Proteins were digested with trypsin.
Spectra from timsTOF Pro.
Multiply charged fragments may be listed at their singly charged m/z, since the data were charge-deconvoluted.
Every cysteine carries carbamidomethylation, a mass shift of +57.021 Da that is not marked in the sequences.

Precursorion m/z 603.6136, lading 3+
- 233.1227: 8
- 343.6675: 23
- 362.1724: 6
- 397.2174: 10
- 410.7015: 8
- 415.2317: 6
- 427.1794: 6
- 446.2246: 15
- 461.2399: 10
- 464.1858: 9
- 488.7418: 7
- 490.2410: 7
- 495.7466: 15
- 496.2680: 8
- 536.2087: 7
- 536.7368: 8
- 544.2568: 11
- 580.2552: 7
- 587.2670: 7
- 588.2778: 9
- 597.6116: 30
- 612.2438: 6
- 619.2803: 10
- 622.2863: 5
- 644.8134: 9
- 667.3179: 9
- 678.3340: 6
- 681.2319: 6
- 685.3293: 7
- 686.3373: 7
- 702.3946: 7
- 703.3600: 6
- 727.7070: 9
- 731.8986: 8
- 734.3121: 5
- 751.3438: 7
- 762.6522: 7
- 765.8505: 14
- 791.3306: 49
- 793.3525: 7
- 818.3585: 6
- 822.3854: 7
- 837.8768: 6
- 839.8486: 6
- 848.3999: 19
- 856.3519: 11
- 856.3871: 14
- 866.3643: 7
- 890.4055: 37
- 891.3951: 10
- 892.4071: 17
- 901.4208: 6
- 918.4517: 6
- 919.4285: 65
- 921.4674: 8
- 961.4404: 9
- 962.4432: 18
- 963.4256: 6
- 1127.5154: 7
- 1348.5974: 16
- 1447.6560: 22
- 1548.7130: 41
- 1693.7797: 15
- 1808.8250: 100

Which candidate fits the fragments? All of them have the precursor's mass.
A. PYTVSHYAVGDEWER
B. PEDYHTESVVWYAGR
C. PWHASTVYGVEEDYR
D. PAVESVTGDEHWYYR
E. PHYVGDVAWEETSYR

A = PYTVSHYAVGDEWER.

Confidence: secure
Fragment matches:
490.24	y3+
619.28	y4+
734.31	y5+
791.33	y6+
890.41	y7+
961.44	y8+
1348.60	y11+
1447.66	y12+
1548.71	y13+
856.39	y14++
362.17	b3+
461.24	b4+
685.33	b6+
848.40	b7+
919.43	b8+
622.29	y10-H2O++
765.85	y13-H2O++
1693.78	y14-H2O+
667.32	b6-H2O+
901.42	b8-H2O+
597.61	precursor-H2O+++
1808.83	precursor+